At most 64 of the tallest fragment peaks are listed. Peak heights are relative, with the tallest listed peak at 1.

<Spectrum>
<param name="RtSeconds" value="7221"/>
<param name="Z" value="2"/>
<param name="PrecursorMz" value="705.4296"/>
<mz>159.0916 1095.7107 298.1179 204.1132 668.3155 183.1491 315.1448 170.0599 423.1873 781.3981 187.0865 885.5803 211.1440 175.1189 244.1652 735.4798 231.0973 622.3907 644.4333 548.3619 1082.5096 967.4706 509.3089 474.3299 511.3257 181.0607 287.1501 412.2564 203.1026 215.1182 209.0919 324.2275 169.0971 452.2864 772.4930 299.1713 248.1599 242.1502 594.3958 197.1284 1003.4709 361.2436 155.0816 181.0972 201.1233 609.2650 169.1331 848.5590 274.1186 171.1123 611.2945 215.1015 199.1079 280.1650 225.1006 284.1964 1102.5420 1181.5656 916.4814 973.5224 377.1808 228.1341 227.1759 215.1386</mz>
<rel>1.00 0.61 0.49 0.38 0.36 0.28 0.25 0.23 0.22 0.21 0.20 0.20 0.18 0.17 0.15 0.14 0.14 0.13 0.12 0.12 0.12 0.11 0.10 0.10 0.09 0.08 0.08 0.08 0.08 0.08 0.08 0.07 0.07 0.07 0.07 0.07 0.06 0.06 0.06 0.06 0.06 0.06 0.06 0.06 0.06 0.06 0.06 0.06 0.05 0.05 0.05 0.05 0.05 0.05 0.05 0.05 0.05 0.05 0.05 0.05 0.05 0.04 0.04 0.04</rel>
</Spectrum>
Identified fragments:
y2 +TK: 248.1599
y3 +L: 361.2436
y4 +I: 474.3299
y6 +GI: 644.4333
y7 +Q: 772.4930
y8 +L: 885.5803
y10 +PI: 1095.7107
y10++: 548.3619
b2 +WQ: 315.1448
b2-NH3: 298.1179
a2: 287.1501
internal-GII: 284.1964
internal-LQG: 299.1713
internal-PIL: 324.2275
internal-ILQG: 412.2564
internal-QPIL: 452.2864
internal-PILQG: 509.3089
internal-PILQGI: 622.3907
W immonium: 159.0916
Best hit: WQPILQGIILTK [confident]
Mods: none; Chemical formula: C68H112N16O16; Theoretical neutral mass: 1408.8442 Da; Share of listed intensity explained: 44%; Bonds covered: 7 of 11; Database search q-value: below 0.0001; From protein: Ferrochelatase (hemH, Q5LWM0); Position in protein: 43-54; Observed mass: 1408.845 Da; Residues the ladder does not order: W1-Q2, P3-I4, G7-I8, T11-K12

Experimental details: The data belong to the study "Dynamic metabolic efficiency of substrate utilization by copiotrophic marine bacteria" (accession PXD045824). Species in the dataset: Alteromonas macleodii and Ruegeria pomeroyi DSS-3. The sample: strain: DSS-3; material: cells; medium: acetate. Cleaved with trypsin. Measured on Orbitrap Fusion.